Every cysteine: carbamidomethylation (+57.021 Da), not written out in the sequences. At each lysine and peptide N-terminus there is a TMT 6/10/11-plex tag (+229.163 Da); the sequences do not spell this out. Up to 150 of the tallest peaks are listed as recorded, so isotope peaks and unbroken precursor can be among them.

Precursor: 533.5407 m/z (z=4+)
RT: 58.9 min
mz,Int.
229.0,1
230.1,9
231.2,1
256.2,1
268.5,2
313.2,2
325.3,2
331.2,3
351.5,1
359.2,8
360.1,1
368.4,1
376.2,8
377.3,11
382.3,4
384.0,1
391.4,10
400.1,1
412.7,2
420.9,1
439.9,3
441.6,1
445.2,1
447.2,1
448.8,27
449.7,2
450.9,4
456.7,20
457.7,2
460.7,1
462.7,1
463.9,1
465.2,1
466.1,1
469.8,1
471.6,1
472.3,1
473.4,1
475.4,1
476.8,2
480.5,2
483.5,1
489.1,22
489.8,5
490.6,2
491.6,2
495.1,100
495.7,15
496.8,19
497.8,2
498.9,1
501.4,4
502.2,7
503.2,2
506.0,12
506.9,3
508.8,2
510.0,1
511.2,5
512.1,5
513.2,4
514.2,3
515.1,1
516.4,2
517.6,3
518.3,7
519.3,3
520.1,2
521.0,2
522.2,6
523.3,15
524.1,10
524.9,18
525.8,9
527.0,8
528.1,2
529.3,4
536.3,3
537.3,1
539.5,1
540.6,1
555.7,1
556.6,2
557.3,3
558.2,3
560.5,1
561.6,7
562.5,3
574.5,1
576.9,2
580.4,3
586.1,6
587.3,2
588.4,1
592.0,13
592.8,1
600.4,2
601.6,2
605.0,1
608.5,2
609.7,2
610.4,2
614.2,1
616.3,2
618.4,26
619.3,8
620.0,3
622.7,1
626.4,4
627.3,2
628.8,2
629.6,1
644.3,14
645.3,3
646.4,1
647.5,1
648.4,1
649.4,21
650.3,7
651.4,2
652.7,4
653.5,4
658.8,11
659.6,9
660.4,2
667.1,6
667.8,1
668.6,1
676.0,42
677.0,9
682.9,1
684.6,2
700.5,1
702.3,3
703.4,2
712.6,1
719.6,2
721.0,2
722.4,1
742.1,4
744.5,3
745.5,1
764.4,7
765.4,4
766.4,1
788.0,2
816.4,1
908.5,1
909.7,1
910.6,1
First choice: EPTSHDNKDICK (0.99)
Calculated monoisotopic mass: 2130.1348 Da
Mass error: -0.5 ppm
Explained intensity: 46%
Backbone bonds with an ion: 10 of 11
Interpreted peaks: 495.1: b9(3+); 676.0: y7(2+); 448.8: b6(2+); 618.4: y6(2+); 649.4: y3; 456.7: b8(3+); 496.8: b7-H2O(2+) or y8(3+); 644.3: b4; 592.0: y11(3+); 506.0: b7(2+); 391.4: b5(2+); 376.2: y1; 764.4: y4; 650.3: y3 iso1; 518.3: y2-H2O; 765.4: y4 iso1; 557.3: b3; 536.3: y2; 645.3: b4 iso1; 331.2: a1; 537.3: y2 iso1

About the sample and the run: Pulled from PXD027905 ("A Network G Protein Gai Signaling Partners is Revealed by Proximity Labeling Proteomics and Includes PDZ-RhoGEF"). The analysed material came from Homo sapiens. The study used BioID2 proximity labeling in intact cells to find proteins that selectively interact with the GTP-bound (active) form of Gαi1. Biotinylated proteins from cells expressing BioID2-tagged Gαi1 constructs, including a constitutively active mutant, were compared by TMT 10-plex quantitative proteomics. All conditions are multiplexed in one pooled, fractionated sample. Protease used: trypsin. Tandem mass spectra were obtained on Orbitrap Fusion by means of CID fragmentation. Expect fragment mass errors of up to 0.5 m/z.